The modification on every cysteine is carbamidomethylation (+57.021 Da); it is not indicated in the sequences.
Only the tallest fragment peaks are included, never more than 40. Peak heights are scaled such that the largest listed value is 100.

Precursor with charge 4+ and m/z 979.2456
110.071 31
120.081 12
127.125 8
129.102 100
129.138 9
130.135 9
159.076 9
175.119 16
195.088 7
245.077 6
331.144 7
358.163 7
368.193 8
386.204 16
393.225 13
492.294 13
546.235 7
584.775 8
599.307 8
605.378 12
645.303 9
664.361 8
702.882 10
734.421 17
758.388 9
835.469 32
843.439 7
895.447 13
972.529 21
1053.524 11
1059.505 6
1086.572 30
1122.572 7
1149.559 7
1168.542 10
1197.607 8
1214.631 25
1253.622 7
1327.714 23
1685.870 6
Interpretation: DAKACVIHGTDLKDFTSEQIDEILQNHTEIVFAR
P(correct): 0.99
Calculated mass: 3912.9316 Da
Matched intensity: 69%
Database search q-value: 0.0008
Organism: Mus musculus
Measured neutral mass: 3912.953 Da
Fragment annotation:
y7 835.469
immonium H 110.071
y9 1086.572
y10 1214.631
y11 1327.714
y8 972.529
y6 734.421
y1 175.119
b4 386.204
y3 393.225
y4 492.294
b8 895.447
immonium F 120.081
y5 605.378
b10 1053.524
b11 1168.542
b7 758.388
b6 645.303
a2 159.076
y10-NH3 1197.607
b4-H2O 368.193
b11^2 584.775
y11^2 664.361
y10-NH3^2 599.307
int. ACV 331.144
int. IDE 358.163
b5 546.235
int. HG 195.088
int. DE 245.077

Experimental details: Species in the dataset: Acyrthosiphon pisum and Mus musculus. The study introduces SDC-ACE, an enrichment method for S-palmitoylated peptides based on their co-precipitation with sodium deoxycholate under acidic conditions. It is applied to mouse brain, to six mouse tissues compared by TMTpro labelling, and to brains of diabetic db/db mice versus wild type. Recorded for this sample: material: tissue membrane protein fraction (pooled TMT mix of six tissues); tmt channels: kidney, heart, brain, liver, brown adipose tissue, white adipose tissue (2 replicates each), tissue mixture; extract: SDC-ACE enriched de-palmitoylated peptides; method: TMTpro labelling, high pH RP fractionation, Orbitrap Exploris 480, HCD; fraction: high pH fraction 02. Digested with trypsin. Acquired with HCD fragmentation.